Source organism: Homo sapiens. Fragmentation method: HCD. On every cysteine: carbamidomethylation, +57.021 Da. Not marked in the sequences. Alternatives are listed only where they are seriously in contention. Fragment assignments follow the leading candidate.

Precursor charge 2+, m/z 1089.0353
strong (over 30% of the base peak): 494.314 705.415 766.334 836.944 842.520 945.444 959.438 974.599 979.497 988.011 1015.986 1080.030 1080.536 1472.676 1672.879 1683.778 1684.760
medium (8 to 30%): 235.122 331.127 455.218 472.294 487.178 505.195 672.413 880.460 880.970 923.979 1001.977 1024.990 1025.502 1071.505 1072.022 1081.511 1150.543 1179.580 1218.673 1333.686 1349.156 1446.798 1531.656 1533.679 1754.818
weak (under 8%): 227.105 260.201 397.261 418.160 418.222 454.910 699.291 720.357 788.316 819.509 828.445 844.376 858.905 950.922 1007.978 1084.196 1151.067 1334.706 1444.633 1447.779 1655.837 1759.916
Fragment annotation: {"260.201": "y2 +LK", "397.261": "y3 +H", "494.314": "y4 +P", "705.415": "y6 +PN", "974.599": "y8 +RI", "1218.673": "y10 +ED", "1333.686": "y11 +D", "1446.798": "y12 +I", "1672.879": "y14 +PE", "836.944": "y14++", "1759.916": "y15 +S", "880.460": "y15++", "923.979": "y16++ +S", "988.011": "y17++ +Q", "331.127": "b3 +SDQ", "418.160": "b4 +S", "505.195": "b5 +S", "844.376": "b8 +PEI", "1472.676": "b13", "1683.778": "b15 +PN", "959.438": "b17++ +PH", "1015.986": "b18++ +L", "1655.837": "y14-NH3", "828.445": "y14-NH3++", "979.497": "y17-NH3++", "487.178": "b5-H2O", "950.922": "b17-NH3++", "1080.030": "parent-H2O++", "1080.536": "parent-NH3++", "227.105": "int. PE", "235.122": "int. PH", "455.218": "int. PEID", "699.291": "int. PEIDED"}
Match: SDQSSPEIDEDRIPNPHLK [99%]
PTMs: none; Calculated monoisotopic mass: 2176.0396 Da; Precursor error: +7.5 ppm; Bond coverage: 13 of 18; From protein: Protein phosphatase 1 regulatory subunit 1A (PPP1R1A, Q13522); Residues: 43-61; Taxon: Homo sapiens; Measured neutral mass: 2176.056 Da; Order taken from the database: S1-D2, P6-E7, E10-D11, R12-I13, P14-N15